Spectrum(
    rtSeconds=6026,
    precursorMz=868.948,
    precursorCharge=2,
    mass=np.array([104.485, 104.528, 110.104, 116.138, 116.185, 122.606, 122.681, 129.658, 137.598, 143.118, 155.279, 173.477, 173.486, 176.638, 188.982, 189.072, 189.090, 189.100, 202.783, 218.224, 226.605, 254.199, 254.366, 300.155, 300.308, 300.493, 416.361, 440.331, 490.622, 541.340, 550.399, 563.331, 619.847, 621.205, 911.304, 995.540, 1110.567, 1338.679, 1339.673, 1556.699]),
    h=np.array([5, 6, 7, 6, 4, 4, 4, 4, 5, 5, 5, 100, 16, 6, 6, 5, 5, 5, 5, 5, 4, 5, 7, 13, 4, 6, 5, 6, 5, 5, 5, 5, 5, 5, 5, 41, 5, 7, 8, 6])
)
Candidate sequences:
1) GLEVVEDPSTFFLGAR | very likely, 90%
Theoretical neutral mass: 1735.8781 Da; Bond coverage: 5 of 15; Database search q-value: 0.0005; Protein: DNA repair protein RadA (radA, Q72BP4); Order not fixed by the main ion series: G1-E3, V5-E6, P8-F11, F12-R16
Ion assignments:
a2: 143.118
b3: 300.155
y5: 563.331
y9: 995.540
y10: 1110.567
y12: 1338.679
y12+i: 1339.673

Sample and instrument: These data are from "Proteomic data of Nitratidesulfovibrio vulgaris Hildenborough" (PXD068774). The origin of the sample is Nitratidesulfovibrio vulgaris str. Hildenborough. The sample: strain: Hildenborough DSM 644; material: whole cell pellet; treatment: no sulfamethoxazole; dose: 0 µM; medium: hydrogen, acetate, sulfate; time: day 31, late stationary phase; extract: tryptic digest of crude extract. The enzyme used for digestion was trypsin. MS/MS on Orbitrap Fusion, fragmentation by HCD.